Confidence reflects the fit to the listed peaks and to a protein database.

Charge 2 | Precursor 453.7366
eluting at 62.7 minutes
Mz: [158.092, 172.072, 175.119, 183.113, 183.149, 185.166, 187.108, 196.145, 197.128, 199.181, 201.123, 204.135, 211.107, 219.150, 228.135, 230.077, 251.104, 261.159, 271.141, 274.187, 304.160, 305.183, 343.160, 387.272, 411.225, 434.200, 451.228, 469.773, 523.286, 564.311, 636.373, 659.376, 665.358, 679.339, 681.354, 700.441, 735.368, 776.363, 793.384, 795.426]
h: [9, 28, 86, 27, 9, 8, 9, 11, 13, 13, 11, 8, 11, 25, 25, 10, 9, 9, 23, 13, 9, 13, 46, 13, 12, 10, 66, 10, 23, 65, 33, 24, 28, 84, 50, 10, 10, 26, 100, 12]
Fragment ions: 158.092 (y1-NH3+), 175.119 (y1+), 211.107 (b2-NH3+), 228.135 (b2+), 230.077 (internal ND), 261.159 (internal IF), 304.160 (y2+), 343.160 (b3+), 434.200 (y3-NH3+), 451.228 (y3+), 564.311 (y4+), 679.339 (y5+), 776.363 (y6-NH3+), 793.384 (y6+)
Rank 1: INDIFER
Estimated confidence: high, 99%
Next best: none in contention
Molecular formula: C40H63N11O13
Calculated monoisotopic mass: 905.4607 Da
Share of listed intensity explained: 55%
Backbone bonds with an ion: 6 of 6
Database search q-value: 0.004
Observed mass: 905.459 Da
Specificity: one end was not made by the enzyme
Residues whose order the peaks leave open: none

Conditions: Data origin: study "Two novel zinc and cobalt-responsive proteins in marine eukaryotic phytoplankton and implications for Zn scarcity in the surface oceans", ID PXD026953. The sample: organism: Thalassiosira pseudonana; strain: CCMP1335; material: whole cells; treatment: cobalt added (no zinc); time: log phase; medium: EDTA-buffered trace metal seawater medium. Protease used: trypsin. For these measurements the instrument was Q Exactive.